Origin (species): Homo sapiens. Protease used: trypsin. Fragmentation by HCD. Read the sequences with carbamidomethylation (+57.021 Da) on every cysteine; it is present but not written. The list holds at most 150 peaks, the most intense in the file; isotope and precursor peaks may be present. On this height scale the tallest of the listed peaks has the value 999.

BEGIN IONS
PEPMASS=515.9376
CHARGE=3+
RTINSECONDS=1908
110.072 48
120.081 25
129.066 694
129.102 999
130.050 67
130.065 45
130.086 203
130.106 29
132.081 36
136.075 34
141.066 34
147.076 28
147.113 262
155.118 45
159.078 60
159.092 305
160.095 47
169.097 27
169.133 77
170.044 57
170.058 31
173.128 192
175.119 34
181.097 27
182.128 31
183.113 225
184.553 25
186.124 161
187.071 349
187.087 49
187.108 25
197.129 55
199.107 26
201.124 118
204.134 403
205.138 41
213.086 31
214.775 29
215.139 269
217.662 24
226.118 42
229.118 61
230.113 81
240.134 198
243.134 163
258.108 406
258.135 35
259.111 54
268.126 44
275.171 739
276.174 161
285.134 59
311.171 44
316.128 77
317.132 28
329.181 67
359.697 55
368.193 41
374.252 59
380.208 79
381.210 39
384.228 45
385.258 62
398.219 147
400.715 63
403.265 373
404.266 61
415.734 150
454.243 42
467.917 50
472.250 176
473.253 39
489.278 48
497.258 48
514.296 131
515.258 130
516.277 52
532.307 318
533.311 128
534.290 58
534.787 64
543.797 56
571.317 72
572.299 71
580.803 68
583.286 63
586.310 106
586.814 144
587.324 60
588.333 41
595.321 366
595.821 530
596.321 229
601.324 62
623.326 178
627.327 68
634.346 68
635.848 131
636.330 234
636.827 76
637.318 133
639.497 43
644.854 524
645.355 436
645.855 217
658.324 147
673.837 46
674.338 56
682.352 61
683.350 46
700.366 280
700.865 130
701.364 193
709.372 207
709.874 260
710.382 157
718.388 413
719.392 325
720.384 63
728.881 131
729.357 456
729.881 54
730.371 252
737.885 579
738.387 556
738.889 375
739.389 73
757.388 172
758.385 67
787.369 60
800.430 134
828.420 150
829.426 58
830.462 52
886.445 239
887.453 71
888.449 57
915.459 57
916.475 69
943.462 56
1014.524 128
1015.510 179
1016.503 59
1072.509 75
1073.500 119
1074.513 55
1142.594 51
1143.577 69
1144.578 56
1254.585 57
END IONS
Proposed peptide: AGEVSREVWEKAGK
Chance of being right: 99%
Also possible: -
Modified residues: none
Molecular formula: C67H108N20O22
Calculated monoisotopic mass: 1544.7947 Da
Bonds covered: 11 of 13
From protein: Long-chain specific acyl-CoA dehydrogenase, mitochondrial (ACADL, P28330)
Residues: 82-95
Neutral mass: 1544.791 Da
Ion assignments: 129.066 (b2); 129.102 (y1-H2O); 130.086 (y1-NH3); 147.113 (y1); 159.078 (int. GE-CO); 159.092 (immonium W); 160.095 (immonium W 13C); 186.124 (y2-H2O); 187.071 (int. GE); 187.108 (y2-NH3); 201.124 (int. EV-CO); 204.134 (y2); 205.138 (y2 13C); 229.118 (int. EV); 230.113 (a3); 258.108 (b3); 259.111 (b3 13C); 275.171 (y3); 276.174 (y3 13C); 311.171 (int. EKA-H2O); 316.128 (int. WE); 317.132 (int. WE 13C); 329.181 (int. EKA); 359.697 (y6++); 385.258 (y4-H2O); 400.715 (y7-NH3++); 403.265 (y4); 404.266 (y4 13C); 472.250 (int. EVSR); 473.253 (y12+++); 514.296 (y5-H2O); 515.258 (int. WEKA); 532.307 (y5); 533.311 (y5 13C); 583.286 (b6-NH3); 586.310 (y10-H2O++); 586.814 (y10-H2O++ 13C); 595.321 (y10++); 595.821 (y10++ 13C); 596.321 (y10++ 13C2); 635.848 (y11-H2O++); 644.854 (y11++); 645.355 (y11++ 13C); 645.855 (y11++ 13C2); 709.372 (y12++); 709.874 (y12++ 13C); 710.382 (y12++ 13C2); 718.388 (y6); 719.392 (y6 13C); 728.881 (y13-H2O++); 729.357 (b7); 737.885 (y13++); 738.387 (y13++ 13C); 738.889 (y13++ 13C2); 739.389 (y13++ 13C3); 800.430 (y7-NH3); 828.420 (b8); 829.426 (b8 13C)